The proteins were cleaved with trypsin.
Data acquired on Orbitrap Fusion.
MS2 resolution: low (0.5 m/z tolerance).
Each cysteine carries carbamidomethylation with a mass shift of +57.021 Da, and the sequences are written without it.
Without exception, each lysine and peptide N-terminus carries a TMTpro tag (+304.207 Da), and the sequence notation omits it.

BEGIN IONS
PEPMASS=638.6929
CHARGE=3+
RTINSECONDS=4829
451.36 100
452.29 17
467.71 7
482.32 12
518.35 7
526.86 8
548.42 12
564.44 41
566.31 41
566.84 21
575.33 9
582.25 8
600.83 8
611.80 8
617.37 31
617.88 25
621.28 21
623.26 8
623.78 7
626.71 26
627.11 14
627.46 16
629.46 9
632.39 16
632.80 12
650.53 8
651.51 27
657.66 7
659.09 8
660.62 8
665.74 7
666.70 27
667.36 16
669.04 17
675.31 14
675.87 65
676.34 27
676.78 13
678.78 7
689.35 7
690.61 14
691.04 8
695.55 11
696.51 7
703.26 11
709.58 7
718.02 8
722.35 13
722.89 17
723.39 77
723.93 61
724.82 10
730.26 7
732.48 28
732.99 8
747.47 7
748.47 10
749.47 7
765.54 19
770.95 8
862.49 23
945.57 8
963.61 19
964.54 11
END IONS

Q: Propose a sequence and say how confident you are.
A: NSDAGLTWNSLK
Match probability: 0.99

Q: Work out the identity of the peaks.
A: y1 +K = 451.36, y2 +L = 564.44, y3 +S = 651.51, y4 +N = 765.54, y6^2 +TW = 526.86, y8^2 +GL = 611.80, b3 +NSD = 621.28, b6 +AGL = 862.49, b7 +T = 963.61, b7^2 = 482.32, b8^2 +W = 575.33, b9^2 +N = 632.39, b10^2 +S = 675.87, y4-18 = 747.47, b7-18 = 945.57, b8-18^2 = 566.31, b11-18^2 = 723.39, b11^2 or b5-17 = 732.48, y11^2 or y4-17 = 748.47, y1 13C = 452.29, b7 13C = 964.54